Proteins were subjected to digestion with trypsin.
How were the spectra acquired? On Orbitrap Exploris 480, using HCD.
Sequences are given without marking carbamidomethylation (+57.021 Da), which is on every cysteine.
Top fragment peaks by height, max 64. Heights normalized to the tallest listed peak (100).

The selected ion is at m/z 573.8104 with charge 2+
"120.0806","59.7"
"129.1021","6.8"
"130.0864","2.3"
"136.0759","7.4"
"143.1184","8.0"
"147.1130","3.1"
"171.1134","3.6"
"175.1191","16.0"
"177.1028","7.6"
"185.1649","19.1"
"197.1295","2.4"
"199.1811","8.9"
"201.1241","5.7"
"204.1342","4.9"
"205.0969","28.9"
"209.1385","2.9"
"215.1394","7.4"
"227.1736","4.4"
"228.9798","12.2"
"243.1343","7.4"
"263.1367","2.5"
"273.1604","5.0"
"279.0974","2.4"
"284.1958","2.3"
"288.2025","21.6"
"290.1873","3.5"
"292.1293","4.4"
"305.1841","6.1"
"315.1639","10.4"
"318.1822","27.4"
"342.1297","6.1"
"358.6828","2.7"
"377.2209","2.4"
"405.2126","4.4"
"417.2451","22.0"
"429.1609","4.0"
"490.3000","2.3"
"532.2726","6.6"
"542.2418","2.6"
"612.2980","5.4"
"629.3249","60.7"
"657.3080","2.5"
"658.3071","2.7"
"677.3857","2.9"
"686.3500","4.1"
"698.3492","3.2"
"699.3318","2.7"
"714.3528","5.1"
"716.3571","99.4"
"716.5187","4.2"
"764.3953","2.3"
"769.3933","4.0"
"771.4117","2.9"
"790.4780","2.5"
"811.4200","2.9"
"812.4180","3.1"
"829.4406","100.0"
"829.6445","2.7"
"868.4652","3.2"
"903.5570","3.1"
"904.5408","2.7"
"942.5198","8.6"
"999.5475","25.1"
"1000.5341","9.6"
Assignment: FGILSPDEIR (firm)
Modified residues: none; Formula: C52H83N13O16; Calculated mass: 1145.6081 Da; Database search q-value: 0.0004; Order not shown by the fragments: none
Fragment assignments: imm. F at 120.0806, int(GI-CO) at 143.1184, int(GI) at 171.1134, y1+ at 175.1191, a2+ at 177.1028, int(IL-CO) at 199.1811, int(LS) at 201.1241, b2+ at 205.0969, int(EI-CO) at 215.1394, int(IL) at 227.1736, int(EI) at 243.1343, int(GIL) at 284.1958, y2+ at 288.2025, a3+ at 290.1873, y5++ at 315.1639, b3+ at 318.1822, int(PDE) at 342.1297, y6++ at 358.6828, y3+ at 417.2451, int(SPDE) at 429.1609, y4+ at 532.2726, y5-NH3+ at 612.2980, y5+ at 629.3249, y6-H2O+ at 698.3492, y6-NH3+ at 699.3318, y6+ at 716.3571, y7-NH3+ at 812.4180, y7+ at 829.4406, y8+ at 942.5198, y9+ at 999.5475